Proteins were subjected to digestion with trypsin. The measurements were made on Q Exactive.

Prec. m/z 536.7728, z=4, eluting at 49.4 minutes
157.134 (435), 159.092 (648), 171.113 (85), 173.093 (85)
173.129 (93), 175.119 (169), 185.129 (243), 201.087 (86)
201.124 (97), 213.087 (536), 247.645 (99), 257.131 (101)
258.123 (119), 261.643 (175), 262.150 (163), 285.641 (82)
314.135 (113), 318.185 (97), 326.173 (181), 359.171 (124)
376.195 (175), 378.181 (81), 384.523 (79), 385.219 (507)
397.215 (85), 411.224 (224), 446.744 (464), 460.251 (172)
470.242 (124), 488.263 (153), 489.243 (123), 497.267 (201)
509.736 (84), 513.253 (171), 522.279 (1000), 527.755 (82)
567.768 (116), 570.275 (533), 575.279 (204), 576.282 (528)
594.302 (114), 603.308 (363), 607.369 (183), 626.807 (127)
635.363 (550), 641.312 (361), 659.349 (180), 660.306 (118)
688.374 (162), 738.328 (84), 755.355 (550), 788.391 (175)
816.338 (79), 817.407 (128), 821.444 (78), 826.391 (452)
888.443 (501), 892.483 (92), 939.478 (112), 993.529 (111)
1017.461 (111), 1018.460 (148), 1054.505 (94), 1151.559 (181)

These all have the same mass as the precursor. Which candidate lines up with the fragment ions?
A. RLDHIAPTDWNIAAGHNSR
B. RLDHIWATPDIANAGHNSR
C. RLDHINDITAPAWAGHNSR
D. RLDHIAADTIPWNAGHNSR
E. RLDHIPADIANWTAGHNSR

(B)
Matches among the b and y ions: 17 for A, 31 for B, 15 for C, 22 for D and 14 for E.

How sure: 99%
Marked peaks: y1 at 175.12 | y2 at 262.15 | y3 at 376.20 | y4 at 513.25 | y4²⁺ at 257.13 | y5 at 570.28 | y5²⁺ at 285.64 | y6 at 641.31 | y7 at 755.36 | y7²⁺ at 378.18 | y8 at 826.39 | y9 at 939.48 | y9²⁺ at 470.24 | y10 at 1054.51 | y10²⁺ at 527.76 | y11 at 1151.56 | y11²⁺ at 576.28 | y11³⁺ at 384.52 | y12²⁺ at 626.81 | b3 at 385.22 | b4 at 522.28 | b4²⁺ at 261.64 | b5 at 635.36 | b5²⁺ at 318.19 | b6 at 821.44 | b6²⁺ at 411.22 | b7 at 892.48 | b7²⁺ at 446.74 | b8 at 993.53 | b8²⁺ at 497.27 | b10²⁺ at 603.31 | y3-NH3 at 359.17 | y7-NH3 at 738.33 | y11-NH3²⁺ at 567.77 | b8-H2O²⁺ at 488.26 | b10-H2O²⁺ at 594.30 | a5 at 607.37 | int. IA-CO at 157.13 | int. AT at 173.09 | int. IA at 185.13 | int. PD at 213.09 | int. WA at 258.12 | int. TPD at 314.14 | int. PDI at 326.17 | imm. W at 159.09